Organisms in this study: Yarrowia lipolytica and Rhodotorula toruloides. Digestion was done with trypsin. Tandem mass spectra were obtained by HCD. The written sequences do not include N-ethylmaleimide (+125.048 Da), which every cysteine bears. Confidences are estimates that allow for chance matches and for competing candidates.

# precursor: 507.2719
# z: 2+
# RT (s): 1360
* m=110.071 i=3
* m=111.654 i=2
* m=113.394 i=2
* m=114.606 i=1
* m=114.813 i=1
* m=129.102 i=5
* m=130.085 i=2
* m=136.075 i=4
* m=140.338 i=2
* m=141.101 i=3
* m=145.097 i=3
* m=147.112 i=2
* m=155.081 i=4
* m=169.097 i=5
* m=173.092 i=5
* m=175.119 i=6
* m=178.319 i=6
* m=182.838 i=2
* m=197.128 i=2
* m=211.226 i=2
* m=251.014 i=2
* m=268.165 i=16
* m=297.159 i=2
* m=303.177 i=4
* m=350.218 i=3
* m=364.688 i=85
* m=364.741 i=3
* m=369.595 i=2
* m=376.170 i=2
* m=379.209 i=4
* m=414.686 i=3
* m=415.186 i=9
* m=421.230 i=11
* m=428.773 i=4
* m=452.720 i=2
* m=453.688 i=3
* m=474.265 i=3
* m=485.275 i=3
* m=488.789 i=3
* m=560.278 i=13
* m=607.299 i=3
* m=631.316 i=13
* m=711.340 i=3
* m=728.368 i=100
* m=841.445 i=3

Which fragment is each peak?
175.119: y1 +R; 303.177: y2 +Q; 560.278: y5 +GAE; 631.316: y6 +A; 728.368: y7 +P; 364.688: y7++; 841.445: y8 +I; 421.230: y8++; 173.092: b2 +AT; 711.340: y7-NH3; 155.081: b2-H2O; 268.165: b3-H2O; 145.097: a2; 141.101: int. PA-CO; 169.097: int. PA

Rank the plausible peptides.
ATIPAGAEQR
Certainty: 99%